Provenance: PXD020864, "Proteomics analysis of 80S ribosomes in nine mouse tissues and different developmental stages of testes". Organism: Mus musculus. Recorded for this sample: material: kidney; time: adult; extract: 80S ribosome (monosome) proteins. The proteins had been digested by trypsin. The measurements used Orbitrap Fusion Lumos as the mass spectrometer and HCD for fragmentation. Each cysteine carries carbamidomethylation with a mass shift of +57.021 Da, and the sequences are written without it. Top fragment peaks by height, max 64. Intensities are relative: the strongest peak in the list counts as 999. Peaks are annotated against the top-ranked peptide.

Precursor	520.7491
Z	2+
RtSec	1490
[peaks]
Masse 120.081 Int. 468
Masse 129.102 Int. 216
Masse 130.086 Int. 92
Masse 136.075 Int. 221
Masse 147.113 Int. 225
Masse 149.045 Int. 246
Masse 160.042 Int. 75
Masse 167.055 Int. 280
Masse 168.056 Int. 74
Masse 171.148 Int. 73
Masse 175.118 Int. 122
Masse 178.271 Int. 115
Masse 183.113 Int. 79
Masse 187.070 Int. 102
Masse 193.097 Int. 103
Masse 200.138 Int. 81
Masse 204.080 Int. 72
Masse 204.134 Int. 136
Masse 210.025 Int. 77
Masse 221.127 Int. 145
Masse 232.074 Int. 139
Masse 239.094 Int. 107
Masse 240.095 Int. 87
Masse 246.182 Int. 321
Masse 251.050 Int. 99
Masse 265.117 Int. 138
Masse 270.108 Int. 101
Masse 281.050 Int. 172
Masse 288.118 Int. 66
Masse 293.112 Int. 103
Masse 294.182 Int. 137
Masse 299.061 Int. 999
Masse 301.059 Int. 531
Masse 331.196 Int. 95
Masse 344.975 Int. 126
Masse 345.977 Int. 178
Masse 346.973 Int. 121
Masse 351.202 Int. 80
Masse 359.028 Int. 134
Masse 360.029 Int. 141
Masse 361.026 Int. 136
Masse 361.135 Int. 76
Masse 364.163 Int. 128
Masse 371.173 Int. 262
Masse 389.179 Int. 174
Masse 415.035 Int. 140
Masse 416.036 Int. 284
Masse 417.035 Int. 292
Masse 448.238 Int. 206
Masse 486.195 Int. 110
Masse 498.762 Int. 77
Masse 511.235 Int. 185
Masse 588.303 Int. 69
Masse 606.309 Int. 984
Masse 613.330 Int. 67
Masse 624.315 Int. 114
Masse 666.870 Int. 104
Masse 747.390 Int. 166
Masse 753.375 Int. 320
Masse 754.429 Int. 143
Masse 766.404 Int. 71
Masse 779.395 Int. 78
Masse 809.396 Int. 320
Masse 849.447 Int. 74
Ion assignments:
m/z 147.113: y1
m/z 246.182: y2
m/z 448.238: y4
m/z 606.309: y6
m/z 753.375: y7
m/z 187.070: b2
m/z 288.118: b3
m/z 129.102: y1-H2O
m/z 130.086: y1-NH3
m/z 588.303: y6-H2O
m/z 270.108: b3-H2O
m/z 361.135: internal SASD
m/z 120.081: imm. F
Proposed peptides:
- EGTFSASDVK [99%]
Mods: none; Error: +1.4 ppm; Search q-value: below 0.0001; Source protein: Mucin-1 (Muc1, Q02496); Protein positions: 485-494; Order not fixed by the main ion series: E1-G2, S5-A6, S7-D8